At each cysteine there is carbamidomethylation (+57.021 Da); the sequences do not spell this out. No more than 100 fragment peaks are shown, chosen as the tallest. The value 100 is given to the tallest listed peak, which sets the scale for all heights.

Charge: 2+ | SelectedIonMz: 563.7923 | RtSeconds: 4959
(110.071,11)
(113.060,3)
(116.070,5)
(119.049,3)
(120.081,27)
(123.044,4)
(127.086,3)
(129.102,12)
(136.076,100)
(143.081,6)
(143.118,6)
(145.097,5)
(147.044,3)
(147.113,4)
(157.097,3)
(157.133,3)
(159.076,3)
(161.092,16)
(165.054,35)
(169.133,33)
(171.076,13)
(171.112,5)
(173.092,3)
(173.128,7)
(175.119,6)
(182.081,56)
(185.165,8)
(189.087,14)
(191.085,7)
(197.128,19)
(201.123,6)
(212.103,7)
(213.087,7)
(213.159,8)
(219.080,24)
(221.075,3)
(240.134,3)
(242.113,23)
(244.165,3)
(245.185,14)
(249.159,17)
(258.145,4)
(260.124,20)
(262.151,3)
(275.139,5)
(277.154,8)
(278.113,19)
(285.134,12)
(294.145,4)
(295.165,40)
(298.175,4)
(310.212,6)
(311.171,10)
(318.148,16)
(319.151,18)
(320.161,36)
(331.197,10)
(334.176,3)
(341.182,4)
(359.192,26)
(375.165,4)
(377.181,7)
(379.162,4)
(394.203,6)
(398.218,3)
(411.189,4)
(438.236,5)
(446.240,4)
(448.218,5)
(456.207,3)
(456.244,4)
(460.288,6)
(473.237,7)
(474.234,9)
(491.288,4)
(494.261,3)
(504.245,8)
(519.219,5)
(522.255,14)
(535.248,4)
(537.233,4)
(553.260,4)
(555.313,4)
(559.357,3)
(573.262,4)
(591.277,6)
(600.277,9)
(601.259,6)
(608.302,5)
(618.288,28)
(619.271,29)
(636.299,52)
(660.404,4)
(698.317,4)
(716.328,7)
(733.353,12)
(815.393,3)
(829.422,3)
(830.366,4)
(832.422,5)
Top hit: TSAVYNPVIY
Confidence in the match: 99%
Chemical formula: C53H79N11O16 | Monoisotopic mass: 1125.5706 Da | Intensity explained: 60% | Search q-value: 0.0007 | Source protein: Rhodopsin (RHO, P02699) | Position in protein: 297-306 | Taxon: Bos taurus | Measured neutral mass: 1125.570 Da
Marked peaks: {"136.076": "imm Y", "182.081": "y1", "636.299": "b6", "295.165": "y2", "169.133": "int(PV-CO)", "619.271": "b6-NH3", "618.288": "b6-H2O", "359.192": "b4", "242.113": "b3-H2O", "260.124": "b3", "197.128": "int(PV)", "278.113": "int(YN)", "161.092": "a2", "189.087": "b2", "522.255": "b5", "171.076": "b2-H2O", "733.353": "b7", "331.197": "a4", "311.171": "int(NPV)", "474.234": "int(VYNP)", "277.154": "y2-H2O", "185.165": "int(VI-CO)", "504.245": "b5-H2O", "213.159": "int(VI)", "377.181": "int(VYN)", "716.328": "b7-NH3", "212.103": "int(NP)", "310.212": "int(PVI)", "143.118": "int(AV-CO)", "832.422": "b8", "608.302": "a6", "171.112": "int(AV)", "448.218": "int(AVYN)", "341.182": "b4-H2O", "258.145": "int(SAV)", "491.288": "y4", "375.165": "int(YNP)", "240.134": "int(SAV-H2O)", "815.393": "b8-NH3", "494.261": "a5", "159.076": "int(SA)", "334.176": "int(AVY)"}

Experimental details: Organism: Bos taurus. Sample conditions: material: rod outer segment membranes. The enzyme used for digestion was trypsin. Run on Orbitrap Exploris 480, fragmented with HCD.